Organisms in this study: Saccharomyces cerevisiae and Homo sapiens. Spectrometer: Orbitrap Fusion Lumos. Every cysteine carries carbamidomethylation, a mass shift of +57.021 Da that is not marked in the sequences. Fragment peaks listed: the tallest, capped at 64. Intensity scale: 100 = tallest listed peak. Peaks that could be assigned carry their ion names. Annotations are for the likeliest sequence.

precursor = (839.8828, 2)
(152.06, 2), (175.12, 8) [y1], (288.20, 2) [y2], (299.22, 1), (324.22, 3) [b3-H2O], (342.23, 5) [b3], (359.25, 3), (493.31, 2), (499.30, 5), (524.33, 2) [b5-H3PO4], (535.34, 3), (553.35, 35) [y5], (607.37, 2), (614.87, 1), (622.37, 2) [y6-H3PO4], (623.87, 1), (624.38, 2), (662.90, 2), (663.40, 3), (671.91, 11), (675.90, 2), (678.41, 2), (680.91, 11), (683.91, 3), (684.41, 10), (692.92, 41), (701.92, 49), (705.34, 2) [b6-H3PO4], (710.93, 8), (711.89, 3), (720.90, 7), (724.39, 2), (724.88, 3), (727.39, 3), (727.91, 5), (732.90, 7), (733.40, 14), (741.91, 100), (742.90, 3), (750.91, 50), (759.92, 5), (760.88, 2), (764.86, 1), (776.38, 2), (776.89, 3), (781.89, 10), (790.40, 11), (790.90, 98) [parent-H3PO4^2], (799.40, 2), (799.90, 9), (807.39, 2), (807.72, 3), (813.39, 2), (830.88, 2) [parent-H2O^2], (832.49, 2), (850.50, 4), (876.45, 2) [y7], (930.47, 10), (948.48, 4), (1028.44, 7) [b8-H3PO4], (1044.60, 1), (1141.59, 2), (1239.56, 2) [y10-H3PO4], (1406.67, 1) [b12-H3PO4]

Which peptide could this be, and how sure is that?
- GKRS[Phospho]LT[Phospho]RS[Phospho]PPAIR: 99%

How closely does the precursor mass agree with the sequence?
The theoretical value, m/z 839.8832, yields a relative error of -0.5 ppm.

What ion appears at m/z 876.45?
The signal at m/z 876.45 is annotated y7: the last 7 residues (RSPPAIR), charge 1+.

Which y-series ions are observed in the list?
y1, y2, y5 and y7.

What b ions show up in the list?
b3.